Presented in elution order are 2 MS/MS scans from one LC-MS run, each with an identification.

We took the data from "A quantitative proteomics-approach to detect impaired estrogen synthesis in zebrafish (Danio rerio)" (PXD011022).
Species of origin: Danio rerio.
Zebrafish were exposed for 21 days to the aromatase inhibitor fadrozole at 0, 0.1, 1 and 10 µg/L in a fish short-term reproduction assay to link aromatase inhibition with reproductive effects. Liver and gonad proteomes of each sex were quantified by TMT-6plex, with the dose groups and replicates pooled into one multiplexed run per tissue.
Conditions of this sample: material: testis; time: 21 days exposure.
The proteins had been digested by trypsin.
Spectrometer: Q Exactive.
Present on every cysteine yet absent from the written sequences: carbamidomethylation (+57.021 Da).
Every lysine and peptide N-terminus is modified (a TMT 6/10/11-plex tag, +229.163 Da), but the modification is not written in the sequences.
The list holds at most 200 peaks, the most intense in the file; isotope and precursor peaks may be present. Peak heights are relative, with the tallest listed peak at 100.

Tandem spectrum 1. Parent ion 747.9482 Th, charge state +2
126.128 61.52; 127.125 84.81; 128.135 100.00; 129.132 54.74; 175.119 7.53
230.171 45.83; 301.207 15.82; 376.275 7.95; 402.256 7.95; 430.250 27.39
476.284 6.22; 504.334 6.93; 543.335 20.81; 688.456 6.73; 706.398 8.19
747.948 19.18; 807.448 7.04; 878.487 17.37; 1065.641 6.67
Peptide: AELYTALQK
Match confidence: confident, 99%
Precursor error: -2.7 ppm
Share of listed intensity explained: 96%
Bonds covered: 8 of 8
Taxon: Danio rerio
Precursor neutral mass: 1493.882 Da
Fragment annotation: 126.128 tag reporter, 127.125 tag reporter, 128.135 tag reporter, 129.132 tag reporter, 230.171 tag ion, 301.207 b1, 376.275 y1, 402.256 a2, 430.250 b2, 504.334 y2, 543.335 b3, 688.456 y4, 706.398 b4, 747.948 p^2, 807.448 b5, 878.487 b6

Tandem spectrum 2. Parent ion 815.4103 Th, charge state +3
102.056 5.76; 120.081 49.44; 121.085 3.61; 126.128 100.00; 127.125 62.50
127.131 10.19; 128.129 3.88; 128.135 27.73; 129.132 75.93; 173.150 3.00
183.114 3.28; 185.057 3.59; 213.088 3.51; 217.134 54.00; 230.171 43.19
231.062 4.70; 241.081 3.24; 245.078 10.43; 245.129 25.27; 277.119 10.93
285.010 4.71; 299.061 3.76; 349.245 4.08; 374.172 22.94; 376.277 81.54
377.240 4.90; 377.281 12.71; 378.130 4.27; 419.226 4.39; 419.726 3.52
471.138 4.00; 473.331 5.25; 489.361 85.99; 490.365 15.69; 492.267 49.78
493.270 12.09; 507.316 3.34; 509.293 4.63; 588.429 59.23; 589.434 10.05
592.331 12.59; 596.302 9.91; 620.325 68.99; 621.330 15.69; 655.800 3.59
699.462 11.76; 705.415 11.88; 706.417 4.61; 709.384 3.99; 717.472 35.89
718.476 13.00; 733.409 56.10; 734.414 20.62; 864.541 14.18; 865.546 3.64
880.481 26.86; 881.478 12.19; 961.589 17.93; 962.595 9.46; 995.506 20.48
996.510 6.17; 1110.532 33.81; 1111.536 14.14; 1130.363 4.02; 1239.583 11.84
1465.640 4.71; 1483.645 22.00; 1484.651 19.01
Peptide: FDQLFDDEEDPFEVLK
Match confidence: confident, 99%
Precursor error: -4.5 ppm
Share of listed intensity explained: 95%
Bonds covered: 14 of 15
Taxon: Danio rerio
Precursor neutral mass: 2443.209 Da
Fragment annotation: 102.056 imm E, 120.081 imm F, 121.085 imm F+i, 126.128 tag reporter, 127.125 tag reporter, 127.131 tag reporter, 128.129 tag reporter, 128.135 tag reporter, 129.132 tag reporter, 213.088 internal-DP, 217.134 internal-PF-28, 230.171 tag ion, 231.062 internal-DD, 245.078 internal-DE, 245.129 internal-PF, 277.119 internal-FE, 349.245 a1, 374.172 internal-PFE, 376.277 y1, 377.240 b1, 377.281 y1+i, 378.130 internal-FDD, 489.361 y2, 490.365 y2+i, 492.267 b2, 493.270 b2+i, 588.429 y3, 589.434 y3+i, 592.331 a3, 620.325 b3, 621.330 b3+i, 699.462 y4-18, 705.415 a4, 706.417 a4+i, 717.472 y4, 718.476 y4+i, 733.409 b4, 734.414 b4+i, 864.541 y5, 865.546 y5+i, 880.481 b5, 881.478 b5+i, 961.589 y6, 962.595 y6+i, 995.506 b6, 996.510 b6+i, 1110.532 b7, 1111.536 b7+i, 1239.583 b8, 1465.640 b10-18, 1483.645 b10, 1484.651 b10+i